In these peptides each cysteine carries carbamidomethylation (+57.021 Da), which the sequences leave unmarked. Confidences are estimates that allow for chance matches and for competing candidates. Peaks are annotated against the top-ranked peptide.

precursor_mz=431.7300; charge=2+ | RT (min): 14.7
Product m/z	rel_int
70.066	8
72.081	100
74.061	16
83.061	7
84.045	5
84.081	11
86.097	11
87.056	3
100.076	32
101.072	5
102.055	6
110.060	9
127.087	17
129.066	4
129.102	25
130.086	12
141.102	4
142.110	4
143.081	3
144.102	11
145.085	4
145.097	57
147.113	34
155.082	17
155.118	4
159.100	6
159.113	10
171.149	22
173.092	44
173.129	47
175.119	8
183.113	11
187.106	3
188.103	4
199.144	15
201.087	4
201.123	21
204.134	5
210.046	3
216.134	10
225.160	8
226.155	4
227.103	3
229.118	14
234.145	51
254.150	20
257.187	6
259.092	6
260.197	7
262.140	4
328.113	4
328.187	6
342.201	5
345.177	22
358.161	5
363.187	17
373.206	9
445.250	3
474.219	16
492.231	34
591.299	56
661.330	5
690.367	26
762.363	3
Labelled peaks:
* 147.113 = y1
* 234.145 = y2
* 363.187 = y3
* 492.231 = y4
* 591.299 = y5
* 690.367 = y6
* 173.092 = b2
* 129.102 = y1-H2O
* 130.086 = y1-NH3
* 216.134 = y2-H2O
* 345.177 = y3-H2O
* 474.219 = y4-H2O
* 155.082 = b2-H2O
* 254.150 = b3-H2O
* 145.097 = a2
* 171.149 = internal VV-CO
* 173.129 = internal TV-CO
* 183.113 = internal TV-H2O
* 199.144 = internal VV
* 201.123 = internal TV
* 229.118 = internal VE
* 259.092 = internal EE
* 328.187 = internal VVE
* 358.161 = internal VEE
* 72.081 = imm(V)
* 74.061 = imm(T)
* 84.045 = imm(E-H2O)
* 84.081 = imm(K-NH3)
* 102.055 = imm(E)
Best candidate: ATVVEESK, high
Elemental formula: C36H63N9O15
Monoisotopic mass: 861.4444 Da
Error: +1.3 ppm
Share of listed intensity explained: 76%
Backbone bonds with an ion: 6 of 7
Protein's organism: Caenorhabditis elegans
Residues the ladder does not order: A1-T2

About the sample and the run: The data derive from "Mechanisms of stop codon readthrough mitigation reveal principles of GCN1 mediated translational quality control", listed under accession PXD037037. Species in the dataset: Caenorhabditis elegans and Homo sapiens. Digestion enzyme: trypsin. Spectra from Q Exactive HF, fragmentation method HCD.